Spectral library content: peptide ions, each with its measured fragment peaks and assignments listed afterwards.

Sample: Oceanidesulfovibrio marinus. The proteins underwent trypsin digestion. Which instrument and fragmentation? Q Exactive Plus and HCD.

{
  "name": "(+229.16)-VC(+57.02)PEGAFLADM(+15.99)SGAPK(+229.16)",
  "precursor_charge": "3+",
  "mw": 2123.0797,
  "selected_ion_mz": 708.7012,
  "peaks": {"110.071": 3, "120.081": [35, "imm(F)"], "133.060": 4, "136.075": 2, "173.055": 4, "175.119": 3, "182.045": 3, "190.082": 4, "198.076": 4, "201.123": 4, "229.119": 3, "230.170": [13, "intact tag"], "235.074": [3, "int M(+15.99)S"], "237.168": [8, "y2(2+)"], "245.077": 3, "248.180": 6, "261.159": [3, "int FL"], "263.069": [8, "int DM(+15.99)"], "300.155": [5, "int LAD"], "329.238": [3, "b1"], "334.106": [6, "int ADM(+15.99)"], "376.275": [18, "y1"], "384.725": 7, "386.696": 7, "393.731": 3, "422.214": 11, "434.261": 5, "447.224": [3, "int FLAD"], "472.326": 4, "473.328": [100, "y2"], "475.343": 7, "489.269": [8, "b2"], "495.749": 9, "544.365": [7, "y3"], "552.291": 6, "558.380": 4, "586.339": 3, "601.387": [21, "y4"], "622.379": 5, "685.408": 7, "688.418": [17, "y5"], "715.363": [5, "b4"], "717.360": 5, "768.447": 5, "771.456": [3, "y6-CH4SO"], "772.386": [7, "b5"], "786.455": 7, "815.429": [3, "a6"], "830.449": 3, "835.451": [3, "y6"], "843.422": [33, "b6"], "885.528": 4, "886.483": [3, "y7-CH4SO"], "945.475": 4, "950.482": [4, "y7"], "962.499": [3, "a7"], "990.490": [29, "b7"], "1000.552": 2, "1021.516": [3, "y8"], "1103.576": [15, "b8"], "1114.593": 3, "1115.579": 10, "1174.611": [10, "b9"], "1289.639": [6, "b10"]}
}
Estimated probability: 99%

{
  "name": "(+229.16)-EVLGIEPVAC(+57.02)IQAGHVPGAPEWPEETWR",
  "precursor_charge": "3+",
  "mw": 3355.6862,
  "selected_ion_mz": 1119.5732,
  "peaks": {"110.072": [35, "imm(H)"], "133.043": [3, "imm(C(cam))"], "161.625": 3, "167.093": [9, "int GH-CO"], "175.119": [7, "y1"], "195.087": [5, "int GH"], "209.140": [8, "int HV-CO"], "230.170": [6, "intact tag"], "237.134": [7, "int HV"], "238.129": 4, "266.124": [4, "int AGH"], "268.166": [3, "int PVA"], "294.156": [7, "int GHV"], "301.664": 3, "359.212": [11, "b1"], "361.197": [3, "y2"], "365.193": [3, "int AGHV"], "366.189": 3, "376.276": 3, "428.196": [2, "int PVAC(+57.02)"], "458.281": [11, "b2"], "462.246": [5, "y3"], "484.287": 3, "493.252": 3, "533.821": 6, "569.341": 6, "571.365": [12, "b3"], "591.290": [6, "y4"], "603.850": 4, "628.387": [6, "b4"], "638.296": [2, "int PGAPEW"], "649.356": 2, "649.858": 3, "727.839": [3, "y12(2+)"], "741.471": [17, "b5"], "805.446": 5, "817.381": [10, "y6"], "870.513": [34, "b6"], "888.488": 36, "901.985": 3, "902.485": [59, "b15(2+)"], "938.023": 12, "943.012": [2, "b16-H2O(2+)"], "952.019": [42, "b16(2+)"], "1003.465": [8, "y7"], "1007.525": 6, "1064.574": [8, "b19(2+)"], "1066.634": [9, "b8"], "1113.571": [3, "p-H2O(3+)"], "1137.669": [8, "b9"], "1229.558": [20, "y9"], "1297.711": [6, "b10"], "1300.591": [3, "y10"], "1357.622": [3, "y11"], "1394.174": 2, "1410.791": [6, "b11"], "1454.670": [100, "y12"], "1538.844": [4, "b12"], "1553.739": [9, "y13"], "1609.887": [5, "b13"], "1666.899": [10, "b14"], "1747.827": [2, "y15"], "1748.817": [3, "y15 isotope"], "1818.844": [2, "y16"]}
}
Estimated probability: 99%

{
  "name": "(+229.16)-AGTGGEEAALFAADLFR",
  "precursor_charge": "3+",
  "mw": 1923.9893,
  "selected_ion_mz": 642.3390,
  "peaks": {"101.071": 4, "102.055": [25, "imm(E)"], "120.081": [73, "imm(F)"], "132.081": 5, "136.075": 8, "157.133": 5, "159.091": 100, "175.086": 8, "175.119": [15, "y1"], "187.071": 7, "187.086": 6, "191.117": 4, "220.065": 4, "220.082": 5, "230.170": [7, "intact tag"], "233.165": 7, "238.154": 5, "241.081": 5, "259.092": 5, "261.160": 5, "264.670": 7, "273.183": 12, "305.160": [5, "y2-NH3"], "306.159": 12, "322.187": [8, "y2"], "328.699": 19, "329.237": 7, "334.154": 14, "342.678": 4, "351.133": 43, "351.684": 13, "368.159": 17, "376.275": 6, "385.241": 8, "400.274": 7, "407.200": 6, "416.205": 44, "435.271": [22, "y3"], "451.724": 41, "459.277": [5, "b3"], "487.242": 15, "516.297": [9, "b4"], "528.333": 14, "546.381": 4, "550.297": [11, "y4"], "551.815": 16, "562.828": 8, "570.381": 6, "573.318": [15, "b5"], "621.334": [26, "y5"], "656.392": 58, "692.372": [38, "y6"], "702.360": [28, "b6"], "741.479": 4, "769.476": 52, "831.403": [29, "b7"], "839.440": [50, "y7"], "888.556": 6, "902.441": [19, "b8"], "916.544": 44, "952.524": [15, "y8"], "973.478": [35, "b9"], "1023.561": [9, "y9"], "1086.563": [8, "b10"]}
}
Estimated probability: 99%

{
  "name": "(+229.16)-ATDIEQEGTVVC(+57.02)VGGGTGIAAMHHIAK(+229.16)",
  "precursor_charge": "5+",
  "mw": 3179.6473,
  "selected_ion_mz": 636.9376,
  "peaks": {"102.055": [15, "imm(E)"], "110.071": [7, "imm(H)"], "120.081": 6, "133.043": [6, "imm(C(cam))"], "136.076": 7, "175.118": 6, "183.149": 29, "230.170": [11, "intact tag"], "232.111": 9, "240.097": 7, "240.133": 6, "243.134": 6, "245.077": 15, "248.181": 5, "255.097": 77, "258.108": 8, "260.106": 11, "322.174": 12, "326.702": 6, "340.186": 58, "350.170": 7, "358.160": [26, "int DIE"], "368.181": 100, "376.275": [62, "y1"], "380.207": 8, "436.745": 8, "447.312": [14, "y2"], "458.786": 6, "471.243": 6, "473.328": 13, "477.322": 31, "504.333": 31, "517.281": [28, "b3"], "531.244": 23, "532.247": 23, "549.300": 9, "549.801": 24, "554.320": [12, "y8(2+)"], "560.396": [9, "y3"], "592.349": 45, "609.680": 10, "614.325": 6, "615.682": 12, "616.018": 18, "617.417": 9, "627.830": 8, "628.318": 8, "630.365": [29, "b4"], "639.370": [8, "y10(2+)"], "657.308": 7, "674.439": 44, "697.453": [9, "y4"], "723.390": 33, "724.393": 56, "746.916": [8, "y13(2+)"], "759.408": [20, "b5"], "775.426": [38, "y14(2+)"], "803.481": 27, "824.960": [15, "y15(2+)"], "886.452": 16, "887.457": [56, "b6"], "888.456": [64, "b6 isotope"], "904.977": [7, "y16(2+)"], "916.561": 8}
}
Estimated probability: 99%